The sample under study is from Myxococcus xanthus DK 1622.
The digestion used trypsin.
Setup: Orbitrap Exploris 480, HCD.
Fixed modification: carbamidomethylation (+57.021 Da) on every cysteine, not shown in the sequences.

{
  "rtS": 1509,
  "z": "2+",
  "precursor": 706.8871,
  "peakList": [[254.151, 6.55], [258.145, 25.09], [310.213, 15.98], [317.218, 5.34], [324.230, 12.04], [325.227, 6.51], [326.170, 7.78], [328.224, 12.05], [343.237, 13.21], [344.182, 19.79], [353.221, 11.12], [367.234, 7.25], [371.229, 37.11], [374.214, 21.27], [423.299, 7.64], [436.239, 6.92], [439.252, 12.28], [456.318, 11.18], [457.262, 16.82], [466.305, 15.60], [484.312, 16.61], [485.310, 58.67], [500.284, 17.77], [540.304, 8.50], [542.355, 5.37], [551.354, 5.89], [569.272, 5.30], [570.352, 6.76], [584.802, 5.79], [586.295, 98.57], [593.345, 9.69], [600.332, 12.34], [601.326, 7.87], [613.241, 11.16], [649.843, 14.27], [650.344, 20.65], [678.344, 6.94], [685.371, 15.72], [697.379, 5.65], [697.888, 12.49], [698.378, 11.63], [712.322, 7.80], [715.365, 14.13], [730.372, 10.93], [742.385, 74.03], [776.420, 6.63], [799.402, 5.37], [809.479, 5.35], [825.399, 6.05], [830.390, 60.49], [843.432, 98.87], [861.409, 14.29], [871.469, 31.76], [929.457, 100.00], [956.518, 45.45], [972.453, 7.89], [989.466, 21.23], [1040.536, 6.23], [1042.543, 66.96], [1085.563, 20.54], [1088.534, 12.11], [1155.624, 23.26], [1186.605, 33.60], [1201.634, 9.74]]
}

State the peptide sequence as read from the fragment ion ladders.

The precursor's neutral mass is 1411.760 Da, given m/z 706.8871 and charge 2+.

From the C-terminus, the y series, with water plus one proton (19.018) as its origin:
y 374.214: +355.196 = an unresolved gap
y 586.295: +212.081 = a gap that could be D + P
y 685.371: +99.076 = V
y 742.385: +57.014 = G
y 843.432: +101.047 = T
y 956.518: +113.086 = L/I
y 1085.563: +129.045 = E
y 1186.605: +101.042 = T
From the final y ion to the whole peptide (MH+): 226.16 = tentatively L/I + L/I

b ladder, read from the N-terminal end, beginning with a proton (1.007):
b 328.224: +327.217 = an unresolved gap
b 457.262: +129.038 = E
b 570.352: +113.090 = L/I

Sequence with mass gaps: <gap 226.16>TELTGV<gap 212.081><gap 355.196>. Each L may be isoleucine.

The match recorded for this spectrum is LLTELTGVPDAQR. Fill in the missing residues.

226.16 Da is LL, whose residues add up to 226.168.
212.081 Da is PD, whose residues add up to 212.080.
355.196 Da is AQR, whose residues add up to 355.197.
Calculated mass 1411.767 Da; observed 1411.760 Da.

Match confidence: fairly high, 90%
Peak identities: {"843.43": "y8", "586.30": "y5", "742.39": "y7", "956.52": "y9", "371.23": "int. LTGV", "1186.61": "y11", "258.15": "int. TGV", "374.21": "y3", "650.34": "y12++", "1085.56": "y10", "344.18": "int. LTE", "457.26": "b4", "310.21": "b3-H2O", "685.37": "y6", "697.89": "precursor-H2O++", "439.25": "b4-H2O", "328.22": "b3", "698.38": "precursor-NH3++", "326.17": "int. LTE-H2O", "570.35": "b5", "254.15": "int. GVP", "584.80": "y11-H2O++", "542.36": "a5", "809.48": "b8-H2O", "569.27": "y5-NH3"}